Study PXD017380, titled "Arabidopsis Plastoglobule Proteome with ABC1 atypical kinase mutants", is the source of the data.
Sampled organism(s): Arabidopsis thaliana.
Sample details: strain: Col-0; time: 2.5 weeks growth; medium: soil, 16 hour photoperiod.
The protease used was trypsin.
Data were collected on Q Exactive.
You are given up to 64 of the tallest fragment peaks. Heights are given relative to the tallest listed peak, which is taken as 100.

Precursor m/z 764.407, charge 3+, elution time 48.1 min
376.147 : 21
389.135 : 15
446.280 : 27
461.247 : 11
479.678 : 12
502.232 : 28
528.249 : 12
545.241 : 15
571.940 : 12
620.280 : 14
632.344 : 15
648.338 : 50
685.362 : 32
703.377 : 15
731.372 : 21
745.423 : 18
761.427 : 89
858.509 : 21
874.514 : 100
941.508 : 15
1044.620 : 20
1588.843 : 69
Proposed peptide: LTIPDYPFANDGLILW[+15.9949]DAIK
Reliability: 35%
Ions assigned: 874.51 [y7]; 761.43 [y6]; 1588.84 [y14]; 648.34 [y5]; 685.36 [b6-H2O]; 502.23 [internal LW[+15.9949]DA]; 1044.62 [y9]; 703.38 [b6]; 545.24 [internal PFAND]; 620.28 [internal PDYPF]